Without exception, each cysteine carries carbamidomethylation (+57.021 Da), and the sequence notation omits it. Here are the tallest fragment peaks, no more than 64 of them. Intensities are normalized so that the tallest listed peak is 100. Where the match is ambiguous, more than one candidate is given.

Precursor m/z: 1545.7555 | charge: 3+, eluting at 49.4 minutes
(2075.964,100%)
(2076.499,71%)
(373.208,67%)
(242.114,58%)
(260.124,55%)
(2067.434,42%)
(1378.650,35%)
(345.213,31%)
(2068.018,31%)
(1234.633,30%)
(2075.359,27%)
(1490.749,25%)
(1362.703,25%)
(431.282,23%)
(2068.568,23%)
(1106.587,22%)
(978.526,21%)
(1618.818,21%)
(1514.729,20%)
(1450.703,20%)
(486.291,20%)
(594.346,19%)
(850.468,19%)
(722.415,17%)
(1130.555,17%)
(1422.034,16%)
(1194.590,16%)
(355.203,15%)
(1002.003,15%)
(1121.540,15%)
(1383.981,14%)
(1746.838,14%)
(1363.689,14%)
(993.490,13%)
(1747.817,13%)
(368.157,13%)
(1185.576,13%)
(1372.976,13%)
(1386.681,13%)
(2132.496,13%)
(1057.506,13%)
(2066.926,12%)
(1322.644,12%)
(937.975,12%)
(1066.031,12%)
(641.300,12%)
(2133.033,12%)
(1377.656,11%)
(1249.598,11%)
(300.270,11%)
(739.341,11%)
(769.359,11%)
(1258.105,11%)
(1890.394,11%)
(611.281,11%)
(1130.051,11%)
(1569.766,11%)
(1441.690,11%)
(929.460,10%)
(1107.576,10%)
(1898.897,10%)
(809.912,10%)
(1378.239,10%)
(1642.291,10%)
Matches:
  STAILPEQQQQQQQQQQQQQQQQQQQQQQQQQQYHIR(+6): 0.99
Chemical formula: C183[13C]6H302N68O69
Calculated mass: 4634.2414 Da
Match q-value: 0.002
Species: Homo sapiens
Precursor neutral mass: 4634.245 Da
Residues whose order the peaks leave open: S1-A3, P6-Q12, H35-R37
Ion assignments:
(2075.964,100%) unknown
(2076.499,71%) unknown
(373.208,67%) b4
(242.114,58%) b3-H2O
(260.124,55%) b3
(2067.434,42%) unknown
(1378.650,35%) unknown
(345.213,31%) a4
(2068.018,31%) unknown
(1234.633,30%) y9
(2075.359,27%) unknown
(1490.749,25%) y11
(1362.703,25%) y10
(431.282,23%) y3
(2068.568,23%) unknown
(1106.587,22%) y8
(978.526,21%) y7
(1618.818,21%) y12
(1514.729,20%) unknown
(1450.703,20%) unknown
(486.291,20%) b5
(594.346,19%) y4
(850.468,19%) y6
(722.415,17%) y5
(1130.555,17%) y17^2+ isotope
(1422.034,16%) unknown
(1194.590,16%) unknown
(355.203,15%) b4-H2O
(1002.003,15%) y15^2+
(1121.540,15%) y17-NH3^2+
(1383.981,14%) unknown
(1746.838,14%) y13
(1363.689,14%) unknown
(993.490,13%) y15-NH3^2+
(1747.817,13%) unknown
(368.157,13%) unknown
(1185.576,13%) y18-NH3^2+
(1372.976,13%) unknown
(1386.681,13%) unknown
(2132.496,13%) unknown
(1057.506,13%) y16-NH3^2+
(2066.926,12%) unknown
(1322.644,12%) unknown
(937.975,12%) y14^2+
(1066.031,12%) y16^2+
(641.300,12%) unknown
(2133.033,12%) unknown
(1377.656,11%) y21-NH3^2+
(1249.598,11%) y19-NH3^2+
(300.270,11%) unknown
(739.341,11%) int PEQQQQ
(769.359,11%) unknown
(1258.105,11%) y19^2+
(1890.394,11%) unknown
(611.281,11%) int PEQQQ
(1130.051,11%) y17^2+
(1569.766,11%) y24-NH3^2+
(1441.690,11%) y22-NH3^2+
(929.460,10%) y14-NH3^2+
(1107.576,10%) unknown
(1898.897,10%) unknown
(809.912,10%) y12^2+
(1378.239,10%) unknown
(1642.291,10%) y25^2+

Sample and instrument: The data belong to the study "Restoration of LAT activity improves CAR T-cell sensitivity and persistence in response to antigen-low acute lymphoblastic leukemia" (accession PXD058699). The sample was sourced from Homo sapiens. Proteins were cut into peptides with trypsin. MS/MS on Q Exactive HF-X, fragmentation by HCD.